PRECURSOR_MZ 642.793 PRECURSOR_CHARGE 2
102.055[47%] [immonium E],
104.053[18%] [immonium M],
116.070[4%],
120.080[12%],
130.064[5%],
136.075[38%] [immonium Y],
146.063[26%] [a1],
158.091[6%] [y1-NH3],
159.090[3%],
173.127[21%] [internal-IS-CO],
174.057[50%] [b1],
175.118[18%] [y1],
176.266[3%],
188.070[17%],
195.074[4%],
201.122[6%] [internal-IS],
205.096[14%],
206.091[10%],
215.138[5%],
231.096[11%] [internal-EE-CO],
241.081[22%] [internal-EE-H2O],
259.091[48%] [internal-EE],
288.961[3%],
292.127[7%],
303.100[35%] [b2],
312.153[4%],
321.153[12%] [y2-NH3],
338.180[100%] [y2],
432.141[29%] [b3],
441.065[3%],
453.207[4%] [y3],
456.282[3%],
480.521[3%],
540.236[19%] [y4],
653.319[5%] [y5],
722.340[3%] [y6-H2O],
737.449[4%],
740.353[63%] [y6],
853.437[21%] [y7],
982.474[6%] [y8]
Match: (+42.01)-MEEISISDYR (prob. 0.99)
Matched intensity: 85%; Bond coverage: 9 of 9

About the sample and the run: Species: Brugia malayi. The sample: material: whole worms; time: adult female; treatment: PNGase F deglycosylation in 18O water; extract: total tryptic peptides (no enrichment). Digestion of the proteins employed trypsin. Instrument = Q Exactive; fragmentation = HCD.